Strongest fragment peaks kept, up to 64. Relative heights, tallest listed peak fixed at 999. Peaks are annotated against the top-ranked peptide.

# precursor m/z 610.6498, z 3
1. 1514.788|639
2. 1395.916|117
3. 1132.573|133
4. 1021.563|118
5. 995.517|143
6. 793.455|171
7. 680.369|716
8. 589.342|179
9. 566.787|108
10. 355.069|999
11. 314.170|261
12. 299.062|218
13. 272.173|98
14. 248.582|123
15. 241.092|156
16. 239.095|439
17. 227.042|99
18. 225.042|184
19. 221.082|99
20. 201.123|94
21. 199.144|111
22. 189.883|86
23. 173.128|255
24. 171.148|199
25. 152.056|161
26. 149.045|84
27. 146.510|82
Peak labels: 272.173 [y2 +PR], 589.342 [y5 +GLF], 995.517 [y8 +C[Carbamidomethyl]FV], 1132.573 [y9 +H], 566.787 [y9(2+)], 1514.788 [y13], 201.123 [b2 +VT], 680.369 [b7-H2O], 173.128 [a2]
What it could be:
* VTDPTLAHC[Carbamidomethyl]FVGLFPR (confidence 0.90)
Modified residues: carbamidomethylation on C9 | Calculated mass: 1828.9294 Da | Mass error: -1.0 ppm | Cleavages seen: 6 of 15 | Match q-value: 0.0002 | Species: Caenorhabditis elegans | Precursor neutral mass: 1828.928 Da

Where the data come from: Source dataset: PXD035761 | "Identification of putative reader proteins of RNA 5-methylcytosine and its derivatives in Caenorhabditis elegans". The sample comes from Caenorhabditis elegans. Recorded for this sample: material: whole worm lysate, RNA bait pulldown; time: gravid adult; medium: NGM plates with E. coli HB101. Proteins were proteolysed with trypsin. Instrument = Q Exactive. Charge deconvolution was applied to those fragments whose charge was readable.